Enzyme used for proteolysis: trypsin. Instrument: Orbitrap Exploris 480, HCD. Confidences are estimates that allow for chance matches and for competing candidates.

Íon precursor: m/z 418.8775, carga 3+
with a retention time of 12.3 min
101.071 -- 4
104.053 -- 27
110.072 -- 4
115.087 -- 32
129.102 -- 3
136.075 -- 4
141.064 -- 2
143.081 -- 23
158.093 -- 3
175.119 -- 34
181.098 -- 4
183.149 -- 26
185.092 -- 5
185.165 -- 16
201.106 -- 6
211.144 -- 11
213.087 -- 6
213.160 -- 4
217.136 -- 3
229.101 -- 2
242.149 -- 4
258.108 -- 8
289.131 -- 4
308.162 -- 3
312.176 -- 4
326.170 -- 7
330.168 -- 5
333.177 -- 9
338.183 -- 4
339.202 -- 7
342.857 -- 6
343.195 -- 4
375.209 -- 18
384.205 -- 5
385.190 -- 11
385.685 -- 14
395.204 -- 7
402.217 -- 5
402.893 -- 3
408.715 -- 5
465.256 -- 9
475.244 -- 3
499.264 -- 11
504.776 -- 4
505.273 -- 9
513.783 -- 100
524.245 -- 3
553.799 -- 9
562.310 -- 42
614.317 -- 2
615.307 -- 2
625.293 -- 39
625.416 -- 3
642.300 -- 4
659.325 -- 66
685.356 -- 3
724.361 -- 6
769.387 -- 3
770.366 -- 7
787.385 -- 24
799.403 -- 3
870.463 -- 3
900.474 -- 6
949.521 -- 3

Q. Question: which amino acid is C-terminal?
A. Arginine, i.e. R.

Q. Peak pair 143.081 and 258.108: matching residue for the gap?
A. The gap equals 115.027 and corresponds to aspartate (D), which has a residue mass of 115.027.

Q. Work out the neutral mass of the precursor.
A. Taking the proton mass 1.00728 off the m/z and then multiplying by 3 gives 1253.611 Da.

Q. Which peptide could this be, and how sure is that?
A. {"AADPIQPSHYR": "99%"}

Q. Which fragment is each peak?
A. imm Q = 101.071; imm H = 110.072; a2 = 115.087; imm Y = 136.075; b2 = 143.081; y1-NH3 = 158.093; y1 = 175.119; b3 = 258.108; int(DPI) = 326.170; y5(2+) = 330.168; y8(3+) = 333.177; y2 = 338.183; int(PIQ) = 339.202; y6-H2O(2+) = 385.190; y6-NH3(2+) = 385.685; y3 = 475.244; y8(2+) = 499.264; y5-NH3 = 642.300; y5 = 659.325; y6-NH3 = 770.366; y6 = 787.385; y7 = 900.474